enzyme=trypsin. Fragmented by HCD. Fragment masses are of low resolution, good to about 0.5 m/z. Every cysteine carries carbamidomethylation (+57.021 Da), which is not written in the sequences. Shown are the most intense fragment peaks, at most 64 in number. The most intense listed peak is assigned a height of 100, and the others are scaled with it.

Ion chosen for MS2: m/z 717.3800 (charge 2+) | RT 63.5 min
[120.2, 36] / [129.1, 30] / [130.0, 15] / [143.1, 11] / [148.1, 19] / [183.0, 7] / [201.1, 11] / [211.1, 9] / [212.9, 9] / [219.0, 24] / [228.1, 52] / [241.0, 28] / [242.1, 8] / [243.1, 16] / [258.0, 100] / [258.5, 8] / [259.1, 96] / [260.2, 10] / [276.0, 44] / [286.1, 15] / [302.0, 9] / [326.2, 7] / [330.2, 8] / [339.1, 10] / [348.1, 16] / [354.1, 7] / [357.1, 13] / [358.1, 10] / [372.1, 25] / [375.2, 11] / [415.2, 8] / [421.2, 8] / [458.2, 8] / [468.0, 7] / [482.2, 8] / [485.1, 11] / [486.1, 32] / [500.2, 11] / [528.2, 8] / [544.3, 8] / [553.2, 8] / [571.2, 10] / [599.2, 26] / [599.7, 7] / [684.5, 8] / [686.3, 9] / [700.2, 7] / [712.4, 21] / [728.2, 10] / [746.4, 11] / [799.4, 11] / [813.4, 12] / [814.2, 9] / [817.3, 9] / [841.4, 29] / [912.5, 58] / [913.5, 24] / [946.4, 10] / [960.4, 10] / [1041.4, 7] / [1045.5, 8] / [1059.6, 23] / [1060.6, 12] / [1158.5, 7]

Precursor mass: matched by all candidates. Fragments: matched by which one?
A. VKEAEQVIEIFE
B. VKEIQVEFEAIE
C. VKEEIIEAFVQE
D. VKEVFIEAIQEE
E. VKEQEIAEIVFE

C - VKEEIIEAFVQE.

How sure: high
Annotated peaks: 258.0 y2-H2O+ | 912.5 b8+ | 228.1 b2+ | 276.0 y2+ | 120.2 Imm-F | 486.1 b4+ | 841.4 b7+ | 599.2 b5+ | 913.5 b8+ iso1 | 1059.6 b9+ | 712.4 b6+ | 148.1 y1+ | 357.1 b3+ | 813.4 a7+ | 1060.6 b9+ iso1 | 375.2 y3+ | 571.2 a5+ | 339.1 b3-H2O+ | 211.1 b2-NH3+ | 817.3 y7-H2O+ | 458.2 a4+ | 684.5 a6+ | 421.2 b7++ | 1041.4 b9-H2O+ | 1158.5 b10+ | 468.0 b4-H2O+